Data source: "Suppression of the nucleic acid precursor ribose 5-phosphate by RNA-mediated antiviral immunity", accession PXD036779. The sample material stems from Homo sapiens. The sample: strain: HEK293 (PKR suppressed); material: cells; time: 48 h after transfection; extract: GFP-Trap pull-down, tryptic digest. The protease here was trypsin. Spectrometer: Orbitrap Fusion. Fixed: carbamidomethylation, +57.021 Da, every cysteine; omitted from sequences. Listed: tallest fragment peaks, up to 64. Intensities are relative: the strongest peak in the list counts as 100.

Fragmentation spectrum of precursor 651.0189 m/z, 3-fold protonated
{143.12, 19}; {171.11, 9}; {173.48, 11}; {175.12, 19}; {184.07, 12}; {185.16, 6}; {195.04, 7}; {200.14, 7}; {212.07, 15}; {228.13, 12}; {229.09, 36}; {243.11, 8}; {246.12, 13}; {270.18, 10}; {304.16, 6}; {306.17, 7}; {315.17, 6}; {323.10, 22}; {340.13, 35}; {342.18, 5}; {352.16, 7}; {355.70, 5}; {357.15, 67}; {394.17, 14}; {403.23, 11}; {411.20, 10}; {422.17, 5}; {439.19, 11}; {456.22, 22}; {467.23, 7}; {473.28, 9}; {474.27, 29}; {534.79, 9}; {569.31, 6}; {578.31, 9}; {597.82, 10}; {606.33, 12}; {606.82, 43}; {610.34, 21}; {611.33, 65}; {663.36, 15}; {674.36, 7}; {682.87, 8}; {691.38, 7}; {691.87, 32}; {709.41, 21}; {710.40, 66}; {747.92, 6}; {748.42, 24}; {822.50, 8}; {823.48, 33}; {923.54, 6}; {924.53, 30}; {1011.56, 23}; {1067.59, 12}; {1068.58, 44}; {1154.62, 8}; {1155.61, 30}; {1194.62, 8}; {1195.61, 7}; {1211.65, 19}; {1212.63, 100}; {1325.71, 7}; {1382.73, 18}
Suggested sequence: NNQVLGIGSGSTIVHAVQR selected as M+1
Estimated confidence: fairly confident
PTMs: none; Calculated monoisotopic mass: 1949.0443 Da; Explained intensity: 34%
Fragment ions: 175.12: y1 | 473.28: y4 | 610.34: y5 | 709.41: y6 | 822.50: y7 | 923.54: y8 | 1067.59: y10 | 1154.62: y11 | 1211.65: y12 | 606.33: y12(2+) | 691.38: y14(2+) | 747.92: y15(2+) | 229.09: b2 | 357.15: b3 | 456.22: b4 | 569.31: b5 | 1194.62: y12-17 | 597.82: y12-17(2+) | 682.87: y14-17(2+) | 212.07: b2-17 | 340.13: b3-17 | 439.19: b4-17 | 228.13: int(GIG) | 270.18: int(VLG) | 315.17: int(GIGS) | 342.18: int(NQV)